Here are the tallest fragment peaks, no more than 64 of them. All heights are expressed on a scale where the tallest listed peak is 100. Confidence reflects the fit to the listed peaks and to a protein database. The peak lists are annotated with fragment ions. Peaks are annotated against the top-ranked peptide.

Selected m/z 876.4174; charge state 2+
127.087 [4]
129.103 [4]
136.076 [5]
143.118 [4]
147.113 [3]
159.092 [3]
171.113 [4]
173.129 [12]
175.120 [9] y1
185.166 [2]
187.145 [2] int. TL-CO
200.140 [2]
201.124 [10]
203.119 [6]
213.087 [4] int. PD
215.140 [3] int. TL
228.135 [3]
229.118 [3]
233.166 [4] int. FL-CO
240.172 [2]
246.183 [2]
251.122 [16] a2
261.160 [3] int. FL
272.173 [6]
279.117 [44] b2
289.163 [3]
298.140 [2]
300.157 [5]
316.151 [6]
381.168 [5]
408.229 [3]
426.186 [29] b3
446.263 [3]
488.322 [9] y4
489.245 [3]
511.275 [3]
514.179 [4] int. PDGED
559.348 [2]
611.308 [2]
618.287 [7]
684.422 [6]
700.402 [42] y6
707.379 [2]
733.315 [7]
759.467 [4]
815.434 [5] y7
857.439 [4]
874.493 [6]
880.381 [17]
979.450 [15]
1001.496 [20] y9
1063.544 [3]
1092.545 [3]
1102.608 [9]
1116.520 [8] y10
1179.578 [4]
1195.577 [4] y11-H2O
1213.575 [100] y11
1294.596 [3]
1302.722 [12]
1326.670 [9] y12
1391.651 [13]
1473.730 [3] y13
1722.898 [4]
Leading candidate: FMFLPDGEDPDTLVR [secure, 99%]
PTMs: none
Elemental formula: C79H118N18O25S
Precursor mass error: -1.9 ppm
Share of listed intensity explained: 58%
Backbone bonds with an ion: 9 of 14
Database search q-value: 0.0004
Stretches of unproven order: F1-M2, G7-E8, P10-D11, T12-V14

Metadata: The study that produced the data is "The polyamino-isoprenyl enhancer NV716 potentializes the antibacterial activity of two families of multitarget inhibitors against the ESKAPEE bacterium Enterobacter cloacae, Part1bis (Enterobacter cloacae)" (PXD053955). Sample: Enterobacter cloacae. The sample was digested using trypsin. MS/MS acquired on Q Exactive Plus. The software merged each recognised isotope cluster into one peak at charge 1.